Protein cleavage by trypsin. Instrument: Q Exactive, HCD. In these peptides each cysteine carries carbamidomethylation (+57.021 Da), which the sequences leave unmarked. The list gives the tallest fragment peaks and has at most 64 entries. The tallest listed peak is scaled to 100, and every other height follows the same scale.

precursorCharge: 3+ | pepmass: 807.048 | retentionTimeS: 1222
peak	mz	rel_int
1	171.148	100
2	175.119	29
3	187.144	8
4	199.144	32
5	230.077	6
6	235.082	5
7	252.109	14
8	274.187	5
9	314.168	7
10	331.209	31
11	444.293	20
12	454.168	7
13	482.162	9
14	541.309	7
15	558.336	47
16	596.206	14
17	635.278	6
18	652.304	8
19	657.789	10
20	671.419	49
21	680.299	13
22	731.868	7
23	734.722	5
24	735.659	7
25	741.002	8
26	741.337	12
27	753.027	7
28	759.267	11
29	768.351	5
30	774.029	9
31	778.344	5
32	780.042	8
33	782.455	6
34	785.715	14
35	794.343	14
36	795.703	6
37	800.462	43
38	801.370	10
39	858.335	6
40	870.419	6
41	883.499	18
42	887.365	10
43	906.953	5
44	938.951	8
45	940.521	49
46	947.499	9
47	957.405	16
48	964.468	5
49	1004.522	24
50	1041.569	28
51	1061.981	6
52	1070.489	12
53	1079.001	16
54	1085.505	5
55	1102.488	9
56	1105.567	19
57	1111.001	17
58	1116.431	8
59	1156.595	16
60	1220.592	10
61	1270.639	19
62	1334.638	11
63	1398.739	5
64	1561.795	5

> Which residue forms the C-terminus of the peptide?
It is arginine (R).

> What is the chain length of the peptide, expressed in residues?
The peptide has 21 residues.

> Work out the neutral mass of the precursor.
Take the m/z, subtract 1.00728, multiply what remains by 3, and you get 2418.122 Da.

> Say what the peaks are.
y1 (175.119), y2 (274.187), y3 (331.209), y4 (444.293), y5 (558.336), y6 (671.419), y7 (800.462), y8 (947.499), y9 (1004.522), y10 (1105.567), y11 (1220.592), y12 (1334.638), y13^2 (731.868), y15^2 (870.419), y16^2 (938.951), y19^2 (1111.001), y19^3 (741.002), y20^3 (774.029), b2 (199.144), b3 (314.168), b6 (680.299), b7 (794.343), b8 (957.405), b9 (1085.505), b11^2 (657.789), y5-NH3 (541.309), y7-H2O (782.455), y8-CH4SO (883.499), y9-CH4SO (940.521), y10-CH4SO (1041.569), y11-CH4SO (1156.595), y12-CH4SO (1270.639), y13-CH4SO (1398.739), y14-CH4SO (1561.795), y16-CH4SO^2 (906.953), y19-CH4SO^2 (1079.001), y19-NH3^2 (1102.488), a2 (171.148), a6 (652.304), p-CH4SO^3 (785.715), p-NH3^3 (801.370), internal DN (230.077), internal NH (252.109), internal DDNH (482.162), y19^3+i (741.337)

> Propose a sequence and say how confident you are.
VVDDNHNYKNDTGM(+15.99)ELNLGVR
Confidence: secure, 99%